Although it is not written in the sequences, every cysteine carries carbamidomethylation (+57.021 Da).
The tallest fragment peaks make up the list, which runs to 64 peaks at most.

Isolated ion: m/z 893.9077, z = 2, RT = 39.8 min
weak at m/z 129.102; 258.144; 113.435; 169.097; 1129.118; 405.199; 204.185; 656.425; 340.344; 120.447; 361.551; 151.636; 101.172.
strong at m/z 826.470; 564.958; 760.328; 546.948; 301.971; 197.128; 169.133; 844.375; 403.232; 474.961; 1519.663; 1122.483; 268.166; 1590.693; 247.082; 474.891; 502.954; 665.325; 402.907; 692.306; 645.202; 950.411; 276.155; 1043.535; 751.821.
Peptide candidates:
1. VPAPNGETAEESSDVER | 0.90
Molecular formula: C72H115N21O32
Mass error: -0.5 ppm
Share of listed intensity explained: 39%
Cleavages seen: 6 of 16
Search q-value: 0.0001
Order not shown by the fragments: P4-E7, T8-A9, E10-D14, V15-R17
Identified fragments: 169.13 = a2+, 197.13 = b2+, 268.17 = b3+, 403.23 = y3+, 665.33 = b7+, 751.82 = y14-NH3++, 760.33 = y14++, 844.38 = y16++, 950.41 = y8+, 1122.48 = y10+, 1519.66 = y14+, 1590.69 = y15+

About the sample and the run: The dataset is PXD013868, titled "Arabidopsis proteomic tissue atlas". Biological source: Arabidopsis thaliana. The sample: strain: Columbia-0; genotype: wild type. The protease here was trypsin. Peptides were fragmented with HCD and the spectra were recorded on Q Exactive HF.